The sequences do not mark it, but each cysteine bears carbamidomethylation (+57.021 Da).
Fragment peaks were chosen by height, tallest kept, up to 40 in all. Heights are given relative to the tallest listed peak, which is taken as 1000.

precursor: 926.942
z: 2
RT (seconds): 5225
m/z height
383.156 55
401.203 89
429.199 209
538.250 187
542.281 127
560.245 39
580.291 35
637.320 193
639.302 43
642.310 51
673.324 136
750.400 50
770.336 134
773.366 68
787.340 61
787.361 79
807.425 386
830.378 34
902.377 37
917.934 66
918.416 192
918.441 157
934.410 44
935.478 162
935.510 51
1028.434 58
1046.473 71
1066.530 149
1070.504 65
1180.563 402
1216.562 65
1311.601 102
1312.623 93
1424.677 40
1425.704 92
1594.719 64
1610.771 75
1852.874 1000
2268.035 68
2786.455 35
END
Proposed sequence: LEGELMNMQGLVEDFK (secure)
PTMs: none
Matched intensity: 82%
Bonds covered: 10 of 15
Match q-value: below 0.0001
Measured neutral mass: 1851.869 Da
Fragment matches:
* 401.203 = a4+
* 429.199 = b4+
* 538.250 = y4+
* 542.281 = b5+
* 637.320 = y5+
* 673.324 = b6+
* 750.400 = y6+
* 770.336 = b7-NH3+
* 787.361 = b7+
* 807.425 = y7+
* 917.934 = p-H2O++
* 918.416 = b8+
* 918.441 = p-NH3++
* 935.478 = y8+
* 1028.434 = b9-H2O+
* 1046.473 = b9+
* 1066.530 = y9+
* 1180.563 = y10+
* 1216.562 = b11+
* 1311.601 = y11+
* 1424.677 = y12+
* 1610.771 = y14+
* 1852.874 = p+

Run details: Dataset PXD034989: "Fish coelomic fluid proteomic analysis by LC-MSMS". Enzyme: trypsin. Recorded on timsTOF Pro.